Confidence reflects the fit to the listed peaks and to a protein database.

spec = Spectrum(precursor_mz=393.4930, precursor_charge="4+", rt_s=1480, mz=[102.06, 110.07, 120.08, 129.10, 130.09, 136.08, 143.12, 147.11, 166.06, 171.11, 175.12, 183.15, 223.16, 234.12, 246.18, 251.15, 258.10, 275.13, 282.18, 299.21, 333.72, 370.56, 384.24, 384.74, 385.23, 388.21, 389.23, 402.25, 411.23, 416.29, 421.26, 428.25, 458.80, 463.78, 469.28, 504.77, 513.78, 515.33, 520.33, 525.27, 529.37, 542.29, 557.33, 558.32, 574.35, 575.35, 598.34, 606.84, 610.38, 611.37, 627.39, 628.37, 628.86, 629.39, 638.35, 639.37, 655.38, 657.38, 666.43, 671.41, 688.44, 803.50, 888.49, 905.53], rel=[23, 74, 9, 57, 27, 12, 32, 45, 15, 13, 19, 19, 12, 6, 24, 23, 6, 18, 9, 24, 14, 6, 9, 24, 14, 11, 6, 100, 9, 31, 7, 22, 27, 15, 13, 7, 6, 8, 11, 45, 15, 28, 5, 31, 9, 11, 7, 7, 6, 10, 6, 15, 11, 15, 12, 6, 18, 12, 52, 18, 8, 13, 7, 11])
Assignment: KGIENLIHHIGIVK, probability 99%
Modified residues: none | Calculated mass: 1569.9355 Da | Bond coverage: 11 of 13 | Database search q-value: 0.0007 | Protein match: Formate--tetrahydrofolate ligase (fhs, A0A1M6DXT7) | Protein positions: 384-397 | Neutral mass: 1569.943 Da | Termini: one end was not made by the enzyme | Residues whose order the peaks leave open: K1-I3
Assignments:
ion	m/z
imm. E	102.06
imm. H	110.07
y1-H2O	129.10
y1-NH3	130.09
internal GI-CO	143.12
y1	147.11
internal GI	171.11
internal IH-CO	223.16
y2	246.18
internal IH	251.15
internal HH	275.13
b3-NH3	282.18
b3	299.21
y6(2+)	333.72
b7(2+)	384.74
internal IHH	388.21
prec-NH3(4+)	389.23
y7(2+)	402.25
b4-NH3	411.23
y4	416.29
internal HIGI	421.26
b4	428.25
y8(2+)	458.80
y9(2+)	515.33
b5-NH3	525.27
y5	529.37
b5	542.29
b11-NH3(2+)	598.34
b11(2+)	606.84
y11-NH3(2+)	628.37
b6-NH3	638.35
b6	655.38
y6	666.43
y7	803.50
b8-NH3	888.49
b8	905.53

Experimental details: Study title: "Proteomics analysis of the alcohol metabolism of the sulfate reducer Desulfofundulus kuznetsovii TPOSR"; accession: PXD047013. Material from Desulfofundulus sp. TPOSR was analysed. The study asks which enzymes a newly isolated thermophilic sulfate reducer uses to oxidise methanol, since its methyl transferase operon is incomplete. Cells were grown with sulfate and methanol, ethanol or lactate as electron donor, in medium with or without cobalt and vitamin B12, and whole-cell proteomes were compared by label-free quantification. Experimental condition: strain: TPOSR (DSM 110707); genome: GCF_011393055.1; material: cells; treatment: lactate (20 mM) as electron donor; time: mid-exponential phase. The proteins were cleaved with trypsin. Spectra from Orbitrap Exploris 480, fragmentation method HCD.